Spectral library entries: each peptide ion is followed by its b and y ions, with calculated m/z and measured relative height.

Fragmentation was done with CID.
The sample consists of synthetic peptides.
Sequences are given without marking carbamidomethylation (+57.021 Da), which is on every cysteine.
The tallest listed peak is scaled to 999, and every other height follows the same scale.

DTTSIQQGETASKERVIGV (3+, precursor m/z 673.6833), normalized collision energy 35
217.082 27 b2
272.184 10 y5 2+
288.192 4 y3
318.130 9 b3
387.260 63 y4
400.753 3 y7 2+
405.162 18 b4
444.269 13 y8 2+
479.788 14 y9 2+
518.246 41 b5
530.311 37 y10 2+
543.361 10 y5
594.833 9 y11 2+
623.344 101 y12 2+
646.304 24 b6
672.404 1 y6
674.323 1 b13 2+
687.373 99 y13 2+
751.402 999 y14 2+
774.363 18 b7
807.944 395 y15 2+
816.895 7 b15 2+
831.384 6 b8
851.460 718 y16 2+
866.429 21 b16 2+
887.531 8 y8
901.984 688 y17 2+
922.971 85 b17 2+
951.482 30 b18 2+
952.508 12 y18 2+
958.568 9 y9
960.427 8 b9
1059.616 2 y10
1061.475 4 b10
1132.512 2 b11
1188.658 1 y11
1219.544 1 b12
1245.680 1 y12

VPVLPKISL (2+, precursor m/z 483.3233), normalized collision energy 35
197.128 136 b2
219.134 85 y2
296.197 29 b3
332.218 19 y3
385.263 24 y7 2+
409.281 121 b4
433.789 999 y8 2+
460.313 51 y4
506.334 10 b5
557.366 311 y5
634.429 28 b6
670.450 127 y6
747.513 54 b7
769.518 205 y7
834.545 53 b8
866.571 24 y8

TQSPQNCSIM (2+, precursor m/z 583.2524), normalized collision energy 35
230.114 190 b2
263.142 409 y2
350.174 166 y3
414.198 342 b4
510.205 999 y4
542.257 426 b5
624.248 645 y5
656.300 155 b6
752.307 514 y6
816.331 251 b7
849.359 124 y7
903.362 363 b8
936.391 112 y8
1016.447 906 b9